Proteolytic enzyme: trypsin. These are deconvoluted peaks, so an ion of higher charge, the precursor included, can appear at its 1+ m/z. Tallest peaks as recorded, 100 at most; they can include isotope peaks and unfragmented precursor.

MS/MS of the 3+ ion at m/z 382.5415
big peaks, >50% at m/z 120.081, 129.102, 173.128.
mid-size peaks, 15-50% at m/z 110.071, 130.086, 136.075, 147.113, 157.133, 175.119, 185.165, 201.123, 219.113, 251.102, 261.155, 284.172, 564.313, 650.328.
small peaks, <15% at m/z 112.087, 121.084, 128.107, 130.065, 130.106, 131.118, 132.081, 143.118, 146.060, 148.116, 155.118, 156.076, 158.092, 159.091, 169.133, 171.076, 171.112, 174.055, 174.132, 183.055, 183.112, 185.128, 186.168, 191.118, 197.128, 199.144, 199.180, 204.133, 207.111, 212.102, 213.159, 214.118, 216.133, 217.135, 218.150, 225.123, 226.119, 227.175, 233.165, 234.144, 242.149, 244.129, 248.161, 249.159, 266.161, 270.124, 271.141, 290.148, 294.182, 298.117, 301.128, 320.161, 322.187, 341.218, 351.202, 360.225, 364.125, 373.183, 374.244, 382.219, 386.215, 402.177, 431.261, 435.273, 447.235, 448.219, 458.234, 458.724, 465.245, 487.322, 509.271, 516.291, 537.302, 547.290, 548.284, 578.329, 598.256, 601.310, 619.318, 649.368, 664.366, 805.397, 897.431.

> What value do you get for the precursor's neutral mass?
The neutral mass is 1144.603 Da, from (m/z − 1.00728) × 3.

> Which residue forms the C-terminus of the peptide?
Lysine (K)

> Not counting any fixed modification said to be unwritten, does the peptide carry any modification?
Modifications to report: none.

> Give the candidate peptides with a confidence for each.
1) VIQWATYHK (almost certain)

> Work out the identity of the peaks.
y1 at 147.113, y2 at 284.172, y3 at 447.235, y4 at 548.284, y5 at 619.318, y6 at 805.397, b2 at 213.159, b3 at 341.218, y1-H2O at 129.102, y1-NH3 at 130.086, y2-H2O at 266.161, y5-H2O at 601.310, y7-NH3²⁺ at 458.724, a2 at 185.165, internal TYH at 402.177, imm H at 110.071, imm Y at 136.075, imm W at 159.091, y1-H2O M+1 at 130.106, y1 M+1 at 148.116, a2 M+1 at 186.168